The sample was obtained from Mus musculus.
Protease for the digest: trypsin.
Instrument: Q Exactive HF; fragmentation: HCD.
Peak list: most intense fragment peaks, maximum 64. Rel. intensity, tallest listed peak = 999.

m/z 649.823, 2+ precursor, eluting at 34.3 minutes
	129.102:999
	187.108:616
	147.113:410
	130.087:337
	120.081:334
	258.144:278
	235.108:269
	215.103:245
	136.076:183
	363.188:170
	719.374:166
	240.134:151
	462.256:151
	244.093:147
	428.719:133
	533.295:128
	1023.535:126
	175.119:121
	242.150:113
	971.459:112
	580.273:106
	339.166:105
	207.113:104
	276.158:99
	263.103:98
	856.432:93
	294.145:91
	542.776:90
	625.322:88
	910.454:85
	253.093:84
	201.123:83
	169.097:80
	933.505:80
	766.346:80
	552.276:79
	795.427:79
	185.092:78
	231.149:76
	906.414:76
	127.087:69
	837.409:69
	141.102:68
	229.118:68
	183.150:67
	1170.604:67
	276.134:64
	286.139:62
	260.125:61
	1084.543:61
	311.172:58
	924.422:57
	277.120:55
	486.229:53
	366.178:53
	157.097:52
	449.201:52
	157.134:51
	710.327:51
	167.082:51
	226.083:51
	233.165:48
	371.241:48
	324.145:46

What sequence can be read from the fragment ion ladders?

Neutral mass 1297.631 Da (precursor m/z 649.823, 2+).

Take water plus a proton (19.018) as the start and read the y series from the C-terminus:
y1 147.113: +128.095 = K
y2 276.158: +129.045 = E
y? 462.256: +186.098 = a gap that fits W, or S + V (order open)
y? 533.295: +71.039 = A
y? 719.374: +186.079 = W
y? 856.432: +137.058 = H
y? 971.459: +115.027 = D
y? 1084.543: +113.084 = L/I
Interval from the last y ion to the full peptide (MH+): 214.10 = a gap that fits D + V (order open)

Beginning at a proton (1.007), read the b ions from the N-terminus:
b2 215.103: +214.096 = a gap that fits D + V (order open)
b? 580.273: +365.170 = residues not identified by this step
b? 766.346: +186.073 = W
b? 924.422: +158.076 = a gap that fits A + S, or G + T (order open)
From the end of the b ladder to the whole peptide (MH+, less water): 356.21 = residues not identified by this step

Given the precursor mass, the b ion at 924.422 and the y ion at 462.256 break bonds that are 87.03 apart: S
Given the precursor mass, the b ion at 924.422 and the y ion at 276.158 break bonds that are 99.07 apart: V

Putting the steps together: <gap 214.096>LDHWASVEK. This is not a full sequence. Leu and Ile weigh the same, so both are written L.

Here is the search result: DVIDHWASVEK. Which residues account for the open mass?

214.096 = DV (calculated 214.095)
The peptide's calculated mass is 1297.630 Da.

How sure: 0.99
Matched peaks:
* 129.102 = y1-H2O
* 130.087 = y1-NH3
* 147.113 = y1
* 187.108 = a2
* 215.103 = b2
* 258.144 = y2-H2O
* 276.158 = y2
* 366.178 = int(IDH)
* 428.719 = y7²⁺
* 462.256 = y4
* 486.229 = y8²⁺
* 533.295 = y5
* 542.776 = y9²⁺
* 552.276 = a5
* 580.273 = b5
* 719.374 = y6
* 766.346 = b6
* 856.432 = y7
* 906.414 = b8-H2O
* 924.422 = b8
* 971.459 = y8
* 1084.543 = y9